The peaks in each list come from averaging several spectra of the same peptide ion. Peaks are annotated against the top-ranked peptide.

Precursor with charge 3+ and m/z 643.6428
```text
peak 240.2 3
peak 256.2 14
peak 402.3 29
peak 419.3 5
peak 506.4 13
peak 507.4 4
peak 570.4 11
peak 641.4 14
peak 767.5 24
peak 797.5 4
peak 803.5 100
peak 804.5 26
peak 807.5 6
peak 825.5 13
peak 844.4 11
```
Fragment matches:
y4	419.3
y5 +S	506.4
y8 +PSI	803.5
b5	570.4
b6 +A	641.4
b8-H2O	825.5
y8^2 or y4-NH3	402.3
y5 M+1	507.4
y8 M+1	804.5
Candidate: GHIDFASDPWPSISNSAK
Reliability: probable
Modifications: none
Matched intensity: 78%
Bond coverage: 5 of 17
Residues whose order the peaks leave open: G1-F5, S7-W10, P11-I13, N15-K18

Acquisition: The sample was prepared from Zea mays. Precursor fragmentation: HCD. Fragment m/z values are accurate only to about 0.5.